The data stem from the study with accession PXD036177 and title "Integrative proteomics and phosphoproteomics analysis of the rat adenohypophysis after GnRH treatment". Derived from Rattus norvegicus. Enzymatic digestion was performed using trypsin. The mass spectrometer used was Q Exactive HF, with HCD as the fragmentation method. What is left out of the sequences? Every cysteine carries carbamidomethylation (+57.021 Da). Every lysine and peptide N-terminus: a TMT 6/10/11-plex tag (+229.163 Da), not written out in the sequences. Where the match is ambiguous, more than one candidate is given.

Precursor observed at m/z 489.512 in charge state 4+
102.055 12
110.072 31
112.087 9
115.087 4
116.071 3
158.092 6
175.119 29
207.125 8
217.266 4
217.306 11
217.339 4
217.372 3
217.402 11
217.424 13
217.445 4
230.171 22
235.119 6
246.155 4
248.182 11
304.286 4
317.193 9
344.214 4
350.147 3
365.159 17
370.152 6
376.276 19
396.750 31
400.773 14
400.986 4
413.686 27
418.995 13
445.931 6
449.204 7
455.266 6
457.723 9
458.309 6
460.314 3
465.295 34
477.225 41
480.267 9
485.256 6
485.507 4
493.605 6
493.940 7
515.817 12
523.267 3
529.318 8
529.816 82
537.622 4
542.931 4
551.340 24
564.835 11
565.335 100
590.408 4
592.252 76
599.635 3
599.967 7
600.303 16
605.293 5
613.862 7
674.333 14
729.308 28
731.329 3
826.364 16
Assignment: VNKEEAPHDCAAR - near certain, 99%
Molecular formula: C76[13C]8H137N23[15N]2O26S
Cleavages seen: 11 of 12
Neutral mass: 1954.019 Da
Ion assignments: y1 175.12, y2 246.16, y3 317.19, y4 477.23, y5 592.25, y6 729.31, y6(2+) 365.16, y7 826.36, y7(2+) 413.69, y8(2+) 449.20, y12(3+) 542.93, b3(2+) 400.77, b4(2+) 465.30, b5(2+) 529.82, b6(2+) 565.34, b7(2+) 613.86, b8(3+) 455.27, b9(3+) 493.61, y1-NH3 158.09, p-NH3(4+) 485.26, int(PH-CO) 207.13, int(PH) 235.12, int(PHD) 350.15, immonium E 102.06, immonium H 110.07, immonium R-NH3 112.09, cleaved tag 230.17, p-NH3(4+)+i 485.51, b9(3+)+i 493.94